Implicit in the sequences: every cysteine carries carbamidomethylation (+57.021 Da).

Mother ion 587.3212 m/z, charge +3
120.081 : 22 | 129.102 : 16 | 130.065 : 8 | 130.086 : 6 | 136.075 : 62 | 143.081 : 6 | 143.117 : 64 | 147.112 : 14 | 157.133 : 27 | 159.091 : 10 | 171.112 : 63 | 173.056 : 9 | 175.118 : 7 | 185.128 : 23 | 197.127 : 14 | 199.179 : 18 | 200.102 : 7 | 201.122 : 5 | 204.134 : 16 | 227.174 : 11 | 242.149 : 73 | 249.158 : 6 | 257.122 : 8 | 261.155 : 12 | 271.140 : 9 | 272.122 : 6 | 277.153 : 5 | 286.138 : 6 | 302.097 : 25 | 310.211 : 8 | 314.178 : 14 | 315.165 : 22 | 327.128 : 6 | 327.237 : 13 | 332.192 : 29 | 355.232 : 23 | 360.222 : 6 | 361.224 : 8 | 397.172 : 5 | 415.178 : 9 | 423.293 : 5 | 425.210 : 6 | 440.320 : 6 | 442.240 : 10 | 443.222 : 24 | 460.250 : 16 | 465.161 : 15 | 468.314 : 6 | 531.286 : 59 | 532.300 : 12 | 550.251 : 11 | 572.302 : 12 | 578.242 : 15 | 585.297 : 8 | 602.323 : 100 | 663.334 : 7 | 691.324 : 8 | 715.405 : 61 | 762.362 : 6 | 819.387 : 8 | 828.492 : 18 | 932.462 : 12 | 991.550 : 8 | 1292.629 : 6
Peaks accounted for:
147.112  y1
204.134  y2
332.192  y3
460.250  y4
531.286  y5
602.323  y6
715.405  y7
828.492  y8
991.550  y9
1292.629  y12
171.112  b2
242.149  b3
355.232  b4
468.314  b5
932.462  b9
129.102  y1-H2O
130.086  y1-NH3
314.178  y3-H2O
315.165  y3-NH3
442.240  y4-H2O
443.222  y4-NH3
585.297  y6-NH3
143.117  a2
327.237  a4
440.320  a5
143.081  int(AA)
157.133  int(LA-CO)
173.056  int(N(deam)G)
185.128  int(LA)
199.179  int(LL-CO)
200.102  int(AQ)
227.174  int(LL)
249.158  int(YL-CO)
257.122  int(QQ)
271.140  int(AAQ)
277.153  int(YL)
286.138  int(LN(deam)G)
302.097  int(N(deam)GE)
415.178  int(LN(deam)GE)
465.161  int(N(deam)GEY)
136.075  immonium Y
Suggested sequence: GLALLN(deam)GEYLLAAQQGK
Certainty: 0.95
Formula: C79H130N20O25
Error: -5.6 ppm
Bonds covered: 13 of 16
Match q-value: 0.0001
Protein: WD repeat-containing protein 18 (Wdr18, Q4VBE8)
Organism: Mus musculus

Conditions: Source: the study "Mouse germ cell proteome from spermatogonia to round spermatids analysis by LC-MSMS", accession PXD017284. Sample organism: Mus musculus. The sample: material: male germ cells; fraction: fraction 3. The peptides come from proteins digested with trypsin. The fragmentation method was HCD, and the measurements were made on Q Exactive HF.